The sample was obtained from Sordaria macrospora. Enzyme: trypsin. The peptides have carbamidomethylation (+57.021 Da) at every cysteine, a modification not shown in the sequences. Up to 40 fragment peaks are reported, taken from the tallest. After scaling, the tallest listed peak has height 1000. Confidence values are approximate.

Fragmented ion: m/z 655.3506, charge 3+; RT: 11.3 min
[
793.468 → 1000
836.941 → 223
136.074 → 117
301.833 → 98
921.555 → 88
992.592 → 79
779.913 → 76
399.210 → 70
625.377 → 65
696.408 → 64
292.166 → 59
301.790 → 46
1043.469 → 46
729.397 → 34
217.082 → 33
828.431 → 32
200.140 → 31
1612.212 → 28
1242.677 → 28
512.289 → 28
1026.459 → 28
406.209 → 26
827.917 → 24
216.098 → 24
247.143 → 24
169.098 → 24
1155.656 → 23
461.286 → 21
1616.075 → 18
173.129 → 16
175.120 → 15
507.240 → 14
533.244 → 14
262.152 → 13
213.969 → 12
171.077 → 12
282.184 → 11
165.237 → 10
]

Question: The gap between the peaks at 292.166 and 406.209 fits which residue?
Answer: Gap of 114.043 observed, consistent with residue mass 114.043 for asparagine (N).

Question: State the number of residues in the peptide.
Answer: Residues: 17.

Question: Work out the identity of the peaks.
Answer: 136.074: immonium Y, 169.098: internal PA, 175.120: y1, 200.140: internal AK, 216.098: internal NT, 262.152: y2, 292.166: b2, 399.210: y3, 406.209: b3, 461.286: y8^2+, 512.289: y4, 625.377: y5, 696.408: y6, 729.397: y13^2+, 779.913: y14^2+, 793.468: y7, 828.431: y15-NH3^2+, 836.941: y15^2+, 921.555: y8, 992.592: y9, 1026.459: b9-NH3, 1043.469: b9, 1155.656: y10, 1242.677: y11

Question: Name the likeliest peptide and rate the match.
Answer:
* YKNTNTSYAKPALIHSR: 99%

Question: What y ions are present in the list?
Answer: y1, y2, y3, y4, y5, y6, y7, y8, y9, y10, y11, y13, y14 and y15.

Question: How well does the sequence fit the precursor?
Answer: The calculated m/z equals 655.3498; accordingly, the error equals +1.2 ppm.

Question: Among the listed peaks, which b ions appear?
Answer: b2, b3 and b9.

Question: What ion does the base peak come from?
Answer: At m/z 793.468 the ion is y7, which denotes the last 7 residues (PALIHSR), charge 1+.